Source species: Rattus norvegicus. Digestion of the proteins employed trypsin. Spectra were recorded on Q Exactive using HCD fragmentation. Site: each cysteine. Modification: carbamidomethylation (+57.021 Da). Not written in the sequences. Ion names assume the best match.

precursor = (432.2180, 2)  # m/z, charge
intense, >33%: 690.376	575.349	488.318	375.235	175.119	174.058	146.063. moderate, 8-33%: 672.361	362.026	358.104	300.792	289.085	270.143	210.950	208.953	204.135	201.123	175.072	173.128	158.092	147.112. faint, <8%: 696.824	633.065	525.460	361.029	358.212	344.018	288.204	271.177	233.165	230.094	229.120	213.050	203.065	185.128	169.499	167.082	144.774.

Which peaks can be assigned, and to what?
175.119 y1 +R, 288.204 y2 +L, 375.235 y3 +S, 488.318 y4 +I, 575.349 y5 +S, 690.376 y6 +D, 174.058 b1 +(ac)-M, 289.085 b2 +D, 158.092 y1-NH3, 271.177 y2-NH3, 358.212 y3-NH3, 672.361 y6-H2O, 358.104 b3-H2O, 146.063 a1, 173.128 internal SI-CO, 175.072 internal DS-CO, 201.123 internal SI, 203.065 internal DS

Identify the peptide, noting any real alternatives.
* (ac)-MDSISLR (prob. 0.99)